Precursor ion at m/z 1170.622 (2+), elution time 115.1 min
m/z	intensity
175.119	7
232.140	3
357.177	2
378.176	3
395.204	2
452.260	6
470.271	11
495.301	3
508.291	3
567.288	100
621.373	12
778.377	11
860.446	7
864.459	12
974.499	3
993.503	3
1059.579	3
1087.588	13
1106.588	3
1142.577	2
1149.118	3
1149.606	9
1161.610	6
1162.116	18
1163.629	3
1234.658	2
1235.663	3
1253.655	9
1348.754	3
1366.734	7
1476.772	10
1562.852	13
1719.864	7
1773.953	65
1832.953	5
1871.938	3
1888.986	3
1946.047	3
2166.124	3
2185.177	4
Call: [Gln->pyro-Glu]-QAIRDPNPVIFLENEILYGR (confidence 0.99)
Formula: C107H166N28O31
Calculated monoisotopic mass: 2339.2274 Da
Backbone bonds with an ion: 13 of 19
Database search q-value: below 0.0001
Order not fixed by the main ion series: Q1-R4, P6-N7, P8-V9, N14-E15
Identified fragments:
y1 175.119
y2 232.140
y3 395.204
y4 508.291
y5 621.373
y7 864.459
y8 993.503
y9 1106.588
y10 1253.655
y11 1366.734
y13 1562.852
y15 1773.953
y16 1888.986
b4 452.260
b5 567.288
b7 778.377
b9 974.499
b10 1087.588
b11 1234.658
b13 1476.772
b15 1719.864
b15²⁺ 860.446
b16 1832.953
b17 1946.047
b19 2166.124
y3-NH3 378.176
y16-NH3 1871.938
p-H2O²⁺ 1161.610
p-NH3²⁺ 1162.116
int(LEN) 357.177
b11 iso1 1235.663

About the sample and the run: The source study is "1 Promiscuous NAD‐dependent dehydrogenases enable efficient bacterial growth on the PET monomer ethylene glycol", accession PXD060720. The sample comes from Paracoccus denitrificans SD1. Recorded for this sample: material: cells. Protease for the digest: trypsin. The peptide ions were fragmented by HCD; the mass spectrometer was Orbitrap Exploris 480.